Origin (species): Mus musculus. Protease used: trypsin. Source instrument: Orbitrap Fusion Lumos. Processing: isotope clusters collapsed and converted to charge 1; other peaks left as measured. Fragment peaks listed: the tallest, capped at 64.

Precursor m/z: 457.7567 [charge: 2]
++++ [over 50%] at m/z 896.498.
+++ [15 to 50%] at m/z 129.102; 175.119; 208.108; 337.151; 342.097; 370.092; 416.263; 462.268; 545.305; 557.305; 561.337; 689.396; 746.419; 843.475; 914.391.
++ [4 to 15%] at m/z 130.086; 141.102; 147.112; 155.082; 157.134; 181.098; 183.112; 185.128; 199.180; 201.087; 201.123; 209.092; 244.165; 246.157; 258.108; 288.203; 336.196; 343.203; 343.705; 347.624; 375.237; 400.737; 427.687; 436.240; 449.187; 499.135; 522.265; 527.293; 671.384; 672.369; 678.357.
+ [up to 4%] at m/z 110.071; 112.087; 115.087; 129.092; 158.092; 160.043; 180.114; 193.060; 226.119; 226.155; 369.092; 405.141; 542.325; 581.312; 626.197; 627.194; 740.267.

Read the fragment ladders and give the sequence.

The 2+ precursor at m/z 457.7567 corresponds to a neutral mass of 913.499 Da.

y ions, from the C-terminus, starting at water plus a proton (19.018):
y1 175.119: +156.101 = R
y2 288.203: +113.084 = L/I
y3 375.237: +87.034 = S
y4 462.268: +87.031 = S
y5 561.337: +99.069 = V
y6 689.396: +128.059 = Q
Delta (MH+ - last y): 225.11 = a gap consistent with P + Q

Partial sequence: [225.11]QVSSLR. Each L may be isoleucine.

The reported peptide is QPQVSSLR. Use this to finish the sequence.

225.11: QP, 225.111 by calculation
The whole peptide comes to 913.498 Da, against 913.499 measured.

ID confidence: very high
Ions assigned: immonium R-NH3 (112.09) | y1-NH3 (158.09) | y1 (175.12) | b2-H2O (208.11) | b2-NH3 (209.09) | b2 (226.12) | y2 (288.20) | y6-H2O++ (336.20) | b3-NH3 (337.15) | y3 (375.24) | y4 (462.27) | b5-H2O (522.27) | y5 (561.34) | y6-H2O (671.38) | y6-NH3 (672.37) | y6 (689.40)